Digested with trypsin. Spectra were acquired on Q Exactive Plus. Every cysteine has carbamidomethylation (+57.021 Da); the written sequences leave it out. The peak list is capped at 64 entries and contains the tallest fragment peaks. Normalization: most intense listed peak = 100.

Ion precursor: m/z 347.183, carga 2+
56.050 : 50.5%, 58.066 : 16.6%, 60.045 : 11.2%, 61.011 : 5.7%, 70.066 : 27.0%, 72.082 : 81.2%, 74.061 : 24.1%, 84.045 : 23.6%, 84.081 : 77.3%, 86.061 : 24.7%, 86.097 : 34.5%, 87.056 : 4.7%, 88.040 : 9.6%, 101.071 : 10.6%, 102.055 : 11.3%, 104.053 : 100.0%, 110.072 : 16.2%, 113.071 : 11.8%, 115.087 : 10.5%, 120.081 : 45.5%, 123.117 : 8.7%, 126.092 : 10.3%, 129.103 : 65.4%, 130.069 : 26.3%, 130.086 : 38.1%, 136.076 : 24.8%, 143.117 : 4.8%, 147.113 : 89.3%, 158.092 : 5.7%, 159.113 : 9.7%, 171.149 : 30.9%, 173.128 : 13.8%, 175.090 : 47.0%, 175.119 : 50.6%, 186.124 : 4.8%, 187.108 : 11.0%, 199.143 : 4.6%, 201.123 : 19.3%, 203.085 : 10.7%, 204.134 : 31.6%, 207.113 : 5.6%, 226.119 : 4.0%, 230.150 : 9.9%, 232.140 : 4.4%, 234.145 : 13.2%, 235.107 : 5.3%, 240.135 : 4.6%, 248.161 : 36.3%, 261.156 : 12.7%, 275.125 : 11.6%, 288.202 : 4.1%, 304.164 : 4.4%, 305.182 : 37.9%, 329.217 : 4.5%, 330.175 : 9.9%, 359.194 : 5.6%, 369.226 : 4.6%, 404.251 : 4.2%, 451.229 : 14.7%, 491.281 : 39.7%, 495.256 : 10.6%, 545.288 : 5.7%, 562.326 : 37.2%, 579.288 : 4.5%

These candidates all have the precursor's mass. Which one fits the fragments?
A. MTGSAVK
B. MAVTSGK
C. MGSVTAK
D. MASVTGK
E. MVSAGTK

D fits best.

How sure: 99%
Annotated peaks:
immonium S 60.045
immonium V 72.082
immonium T 74.061
immonium K-NH3 84.081
immonium M 104.053
y_1-H2O 129.103
y_1-NH3 130.086
y_1 147.113
a_2 175.090
y_2-H2O 186.124
y_2-NH3 187.108
b_2 203.085
y_2 204.134
y_3 305.182
int ASVT 359.194
y_4 404.251
y_5 491.281
y_6-NH3 545.288
y_6 562.326